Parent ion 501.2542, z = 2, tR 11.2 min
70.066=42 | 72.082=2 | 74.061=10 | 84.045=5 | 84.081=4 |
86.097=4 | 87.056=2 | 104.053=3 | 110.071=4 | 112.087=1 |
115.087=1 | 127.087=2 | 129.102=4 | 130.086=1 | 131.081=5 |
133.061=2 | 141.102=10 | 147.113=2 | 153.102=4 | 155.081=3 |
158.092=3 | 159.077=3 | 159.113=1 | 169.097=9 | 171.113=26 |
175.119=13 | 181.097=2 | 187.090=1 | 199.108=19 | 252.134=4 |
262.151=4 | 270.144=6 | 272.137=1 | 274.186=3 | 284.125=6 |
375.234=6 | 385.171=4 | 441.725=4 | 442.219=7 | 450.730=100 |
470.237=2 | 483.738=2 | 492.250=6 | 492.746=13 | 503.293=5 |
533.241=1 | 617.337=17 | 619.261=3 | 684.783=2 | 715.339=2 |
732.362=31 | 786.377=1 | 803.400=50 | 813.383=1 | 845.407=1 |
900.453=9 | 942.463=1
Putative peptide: TPADNQTVR
Confidence: 99%
Runners-up: -
Modifications: none
Mass error: +0.1 ppm
Matched intensity: 87%
Residues the ladder does not order: none
Peak annotations: 70.07 [imm. P], 72.08 [imm. V], 74.06 [a1+], 84.05 [imm. Q-NH3], 87.06 [imm. N], 112.09 [imm. R-NH3], 141.10 [internal PA-CO], 158.09 [y1-NH3+], 169.10 [internal PA], 171.11 [a2+], 175.12 [y1+], 181.10 [b2-H2O+], 199.11 [b2+], 252.13 [b3-H2O+], 270.14 [b3+], 274.19 [y2+], 284.13 [internal PAD], 375.23 [y3+], 385.17 [b4+], 441.73 [y8-H2O++], 442.22 [y8-NH3++], 450.73 [y8++], 492.25 [parent-H2O++], 492.75 [parent-NH3++], 503.29 [y4+], 617.34 [y5+], 715.34 [y6-NH3+], 732.36 [y6+], 786.38 [y7-NH3+], 803.40 [y7+], 900.45 [y8+]

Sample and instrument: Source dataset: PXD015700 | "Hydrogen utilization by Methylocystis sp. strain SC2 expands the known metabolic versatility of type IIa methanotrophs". Organism of origin: Methylocystis hydrogenophila. The sample: strain: SC2; material: cells. Protease for the digest: trypsin. Note that the instrument was Q Exactive.